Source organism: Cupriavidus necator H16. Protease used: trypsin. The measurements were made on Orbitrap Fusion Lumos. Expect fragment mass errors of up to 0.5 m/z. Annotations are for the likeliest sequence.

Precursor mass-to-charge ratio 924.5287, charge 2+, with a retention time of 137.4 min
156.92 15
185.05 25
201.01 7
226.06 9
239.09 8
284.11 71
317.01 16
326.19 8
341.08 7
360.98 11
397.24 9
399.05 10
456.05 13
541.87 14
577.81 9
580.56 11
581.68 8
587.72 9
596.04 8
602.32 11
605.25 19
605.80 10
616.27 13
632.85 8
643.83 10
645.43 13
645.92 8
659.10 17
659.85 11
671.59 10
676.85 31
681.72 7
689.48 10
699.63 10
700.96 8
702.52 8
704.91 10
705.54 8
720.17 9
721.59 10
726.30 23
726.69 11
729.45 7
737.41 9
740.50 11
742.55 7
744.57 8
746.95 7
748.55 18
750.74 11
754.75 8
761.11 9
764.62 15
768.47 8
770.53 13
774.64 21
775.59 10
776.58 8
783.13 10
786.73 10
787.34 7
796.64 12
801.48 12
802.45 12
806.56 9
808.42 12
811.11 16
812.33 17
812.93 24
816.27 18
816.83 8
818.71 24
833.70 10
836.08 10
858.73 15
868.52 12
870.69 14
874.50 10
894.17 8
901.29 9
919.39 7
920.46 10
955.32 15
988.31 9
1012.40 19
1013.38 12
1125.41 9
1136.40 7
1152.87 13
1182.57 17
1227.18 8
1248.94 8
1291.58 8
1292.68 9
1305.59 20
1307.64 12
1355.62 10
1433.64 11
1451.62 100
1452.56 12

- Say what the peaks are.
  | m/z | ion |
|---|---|
| 1451.62 | y15 |
| 284.11 | b3 |
| 185.05 | b2 |
| 726.30 | y15(2+) |
| 1012.40 | y10 |
| 1182.57 | y12 |
| 317.01 | y3 |
| 955.32 | y9 |
| 616.27 | y6 |
| 1452.56 | y15 isotope |
| 1013.38 | y10 isotope |
| 808.42 | a9 |
| 1433.64 | y15-H2O |
| 397.24 | b4 |
| 1125.41 | y11 |
| 729.45 | y7 |

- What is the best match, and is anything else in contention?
  IAVLPGDGIGPEIVAEAVK
Assignment confidence: near certain

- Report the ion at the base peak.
  At m/z 1451.62: y15, corresponding to the last 15 residues (PGDGIGPEIVAEAVK), charge 1+.

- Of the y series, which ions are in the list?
  y3, y6, y7, y9, y10, y11, y12 and y15.

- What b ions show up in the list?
  b2, b3 and b4.